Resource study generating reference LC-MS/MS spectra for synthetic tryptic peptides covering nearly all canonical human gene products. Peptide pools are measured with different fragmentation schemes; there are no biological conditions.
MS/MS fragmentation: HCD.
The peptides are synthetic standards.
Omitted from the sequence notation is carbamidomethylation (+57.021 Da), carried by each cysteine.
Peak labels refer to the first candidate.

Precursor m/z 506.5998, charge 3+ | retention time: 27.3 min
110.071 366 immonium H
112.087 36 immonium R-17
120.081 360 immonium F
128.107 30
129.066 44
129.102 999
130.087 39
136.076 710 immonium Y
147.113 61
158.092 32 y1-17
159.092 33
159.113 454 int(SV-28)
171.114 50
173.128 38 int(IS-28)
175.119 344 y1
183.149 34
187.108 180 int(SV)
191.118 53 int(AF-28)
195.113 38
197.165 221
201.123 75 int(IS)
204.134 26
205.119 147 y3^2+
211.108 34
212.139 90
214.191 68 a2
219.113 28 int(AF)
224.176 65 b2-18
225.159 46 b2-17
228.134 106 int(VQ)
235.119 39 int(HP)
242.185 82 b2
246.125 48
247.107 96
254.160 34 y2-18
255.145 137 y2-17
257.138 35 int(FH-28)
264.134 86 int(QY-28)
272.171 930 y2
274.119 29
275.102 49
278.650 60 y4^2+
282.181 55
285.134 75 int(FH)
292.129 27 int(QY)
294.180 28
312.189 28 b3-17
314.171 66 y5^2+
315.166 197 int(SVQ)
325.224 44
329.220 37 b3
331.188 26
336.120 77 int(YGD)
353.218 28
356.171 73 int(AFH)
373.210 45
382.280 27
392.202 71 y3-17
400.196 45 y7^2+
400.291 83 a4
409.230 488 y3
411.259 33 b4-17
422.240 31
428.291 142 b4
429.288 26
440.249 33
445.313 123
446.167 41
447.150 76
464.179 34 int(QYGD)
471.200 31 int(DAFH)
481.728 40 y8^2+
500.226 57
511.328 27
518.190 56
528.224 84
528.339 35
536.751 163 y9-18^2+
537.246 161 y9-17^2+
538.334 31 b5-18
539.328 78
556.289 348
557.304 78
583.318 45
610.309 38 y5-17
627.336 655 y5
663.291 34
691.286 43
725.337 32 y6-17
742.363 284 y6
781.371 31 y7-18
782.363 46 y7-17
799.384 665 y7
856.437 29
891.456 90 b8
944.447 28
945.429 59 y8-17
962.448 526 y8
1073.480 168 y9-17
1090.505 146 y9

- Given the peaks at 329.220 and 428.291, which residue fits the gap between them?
  The step is 99.071; valine (V) has residue mass 99.068 and matches it.

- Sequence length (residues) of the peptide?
  13 residues.

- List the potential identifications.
  KISVQYGDAFHPR
Probability: 99%

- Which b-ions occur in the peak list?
  b2, b3, b4 and b8.